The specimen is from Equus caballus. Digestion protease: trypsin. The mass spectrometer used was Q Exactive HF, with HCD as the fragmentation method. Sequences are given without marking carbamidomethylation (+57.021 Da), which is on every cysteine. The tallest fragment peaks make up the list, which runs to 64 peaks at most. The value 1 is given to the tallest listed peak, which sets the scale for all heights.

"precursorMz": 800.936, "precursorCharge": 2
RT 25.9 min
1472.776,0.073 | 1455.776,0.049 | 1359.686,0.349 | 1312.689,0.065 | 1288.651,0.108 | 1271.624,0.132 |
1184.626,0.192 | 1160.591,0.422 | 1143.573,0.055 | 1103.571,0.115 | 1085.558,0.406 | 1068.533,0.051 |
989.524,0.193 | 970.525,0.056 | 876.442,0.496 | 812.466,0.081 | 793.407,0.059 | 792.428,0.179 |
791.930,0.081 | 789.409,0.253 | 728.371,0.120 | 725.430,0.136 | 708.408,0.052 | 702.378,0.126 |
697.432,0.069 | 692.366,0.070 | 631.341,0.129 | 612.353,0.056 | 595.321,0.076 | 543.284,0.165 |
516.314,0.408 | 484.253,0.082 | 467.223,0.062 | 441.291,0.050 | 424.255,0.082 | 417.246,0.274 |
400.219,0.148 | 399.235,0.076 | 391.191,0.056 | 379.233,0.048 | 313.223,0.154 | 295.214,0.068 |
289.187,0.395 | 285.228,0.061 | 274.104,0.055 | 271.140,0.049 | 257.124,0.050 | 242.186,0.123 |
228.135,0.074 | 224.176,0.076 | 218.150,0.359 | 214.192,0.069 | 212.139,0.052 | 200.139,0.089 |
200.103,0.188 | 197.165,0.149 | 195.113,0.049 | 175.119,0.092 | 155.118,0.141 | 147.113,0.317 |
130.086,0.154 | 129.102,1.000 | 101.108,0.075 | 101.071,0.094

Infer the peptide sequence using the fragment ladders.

A precursor at m/z 800.936 with charge 2+ means a neutral mass of 1599.857 Da.

Start at 19.018 (water plus a proton) and follow the y series from the C-terminus:
y1 147.113: +128.095 = K
y2 218.150: +71.037 = A
y3 289.187: +71.037 = A
y4 417.246: +128.059 = Q
y5 516.314: +99.068 = V
y6 631.341: +115.027 = D
y7 702.378: +71.037 = A
y8 789.409: +87.031 = S
y9 876.442: +87.033 = S
y10 989.524: +113.082 = L/I
y11 1103.571: +114.047 = N
y12 1160.591: +57.020 = G
y13 1288.651: +128.060 = Q
y14 1359.686: +71.035 = A
y15 1472.776: +113.090 = L/I
From the final y ion to the full peptide (MH+): 128.09 = K

b series, N-terminal end first, starting from the mass of a proton (1.007):
b2 242.186: +241.179 = a gap (could be K + L/I, in either order)
b3 313.223: +71.037 = A
b? 725.430: +412.207 = residues left unassigned
b? 812.466: +87.036 = S
b? 970.525: +158.059 = a gap (could be A + S, or G + T, in either order)
b? 1085.558: +115.033 = D
b? 1184.626: +99.068 = V
b? 1312.689: +128.063 = Q
MH+ - H2O - last b ion: 270.17 = residues left unassigned

Match = KIAQGNLSSADVQAAK, mass (calc.) = 1599.858 Da. These steps cannot tell L from I.

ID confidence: very strong
Fragment assignments: 101.07: Q immonium; 101.11: a1; 129.10: y1-H2O; 130.09: y1-NH3; 147.11: y1; 200.10: internal-AQ; 200.14: y2-H2O; 214.19: a2; 218.15: y2; 224.18: b2-H2O; 228.14: internal-NL; 242.19: b2; 257.12: internal-AQG; 271.14: internal-QAA; 274.10: internal-SAD; 285.23: a3; 289.19: y3; 295.21: b3-H2O; 313.22: b3; 399.24: y4-H2O; 400.22: y4-NH3; 417.25: y4; 424.26: b4-NH3; 516.31: y5; 543.28: b11++; 595.32: b6-NH3; 631.34: y6; 692.37: b14++; 697.43: a7; 702.38: y7; 708.41: b7-NH3; 725.43: b7; 728.37: y15-NH3++; 789.41: y8; 791.93: precursor-H2O++; 792.43: precursor-NH3++; 812.47: b8; 876.44: y9; 970.53: b10; 989.52: y10; 1068.53: b11-NH3; 1085.56: b11; 1103.57: y11; 1143.57: y12-NH3; 1160.59: y12; 1184.63: b12; 1271.62: y13-NH3; 1288.65: y13; 1312.69: b13; 1359.69: y14; 1472.78: y15